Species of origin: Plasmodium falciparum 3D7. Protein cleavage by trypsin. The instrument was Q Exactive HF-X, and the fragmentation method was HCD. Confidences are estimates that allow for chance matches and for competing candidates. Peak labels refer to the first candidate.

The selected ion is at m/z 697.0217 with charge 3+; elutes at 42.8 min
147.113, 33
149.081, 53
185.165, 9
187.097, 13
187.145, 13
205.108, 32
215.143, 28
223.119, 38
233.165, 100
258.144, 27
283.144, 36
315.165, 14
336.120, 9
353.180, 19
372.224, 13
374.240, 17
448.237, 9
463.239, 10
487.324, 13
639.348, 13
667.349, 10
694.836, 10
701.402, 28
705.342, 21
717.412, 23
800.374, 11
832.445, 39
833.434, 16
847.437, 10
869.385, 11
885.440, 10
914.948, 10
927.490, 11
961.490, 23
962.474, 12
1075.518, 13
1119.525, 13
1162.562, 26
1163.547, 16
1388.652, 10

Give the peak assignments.
233.165 (a2), 832.445 (y7), 147.113 (y1), 701.402 (b6), 258.144 (y2-NH3), 1162.562 (y10), 717.412 (y6), 961.490 (y8), 374.240 (y3), 1075.518 (y9), 487.324 (y4), 800.374 (y14++), 927.490 (b8), 694.836 (y12++), 1388.652 (y12), 914.948 (y16++)

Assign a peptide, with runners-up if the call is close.
#1 LFTKPNPESNEDTELVQK - near certain

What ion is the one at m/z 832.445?
Assignment for m/z 832.445: y7, i.e. the last 7 residues (DTELVQK), charge 1+.

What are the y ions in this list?
y1, y3, y4, y6, y7, y8, y9, y10, y12, y14 and y16.

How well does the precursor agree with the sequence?
The calculated m/z equals 697.0198; accordingly, the error equals +2.8 ppm.